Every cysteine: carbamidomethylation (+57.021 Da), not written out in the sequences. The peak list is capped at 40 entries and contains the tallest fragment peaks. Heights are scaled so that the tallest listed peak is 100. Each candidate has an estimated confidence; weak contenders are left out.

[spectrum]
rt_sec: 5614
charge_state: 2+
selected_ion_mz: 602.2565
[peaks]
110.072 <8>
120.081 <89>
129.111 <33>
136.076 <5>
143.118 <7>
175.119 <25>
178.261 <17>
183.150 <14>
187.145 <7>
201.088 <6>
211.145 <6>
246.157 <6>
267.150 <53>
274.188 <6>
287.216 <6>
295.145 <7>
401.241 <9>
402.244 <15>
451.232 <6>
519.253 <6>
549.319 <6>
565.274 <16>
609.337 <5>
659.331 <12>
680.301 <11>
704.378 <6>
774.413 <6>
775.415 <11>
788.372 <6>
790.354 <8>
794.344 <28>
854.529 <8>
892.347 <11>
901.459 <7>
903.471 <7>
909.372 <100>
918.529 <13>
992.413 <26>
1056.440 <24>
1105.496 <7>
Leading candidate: FFDNDNFER
Probability correct: 99%
Modifications: none
Calculated mass: 1202.4993 Da
Error: -0.7 ppm
Intensity explained: 57%
Cleavages seen: 7 of 8
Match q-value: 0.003
Source protein: Methylenetetrahydrofolate reductase (metF, Q2K697)
Location: 181-189
Species: Rhizobium etli
Precursor neutral mass: 1202.498 Da
Marked peaks: 120.081 = imm. F | 175.119 = y1 | 267.150 = a2 | 295.145 = b2 | 451.232 = y3 | 565.274 = y4 | 680.301 = y5 | 794.344 = y6 | 892.347 = y7-NH3 | 909.372 = y7 | 1056.440 = y8

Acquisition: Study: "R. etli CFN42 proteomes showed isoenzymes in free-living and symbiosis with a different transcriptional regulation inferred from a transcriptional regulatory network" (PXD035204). Sample organism: Rhizobium etli CFN 42. Protease for the digest: trypsin. Fragmentation was carried out by HCD, with LTQ as the instrument.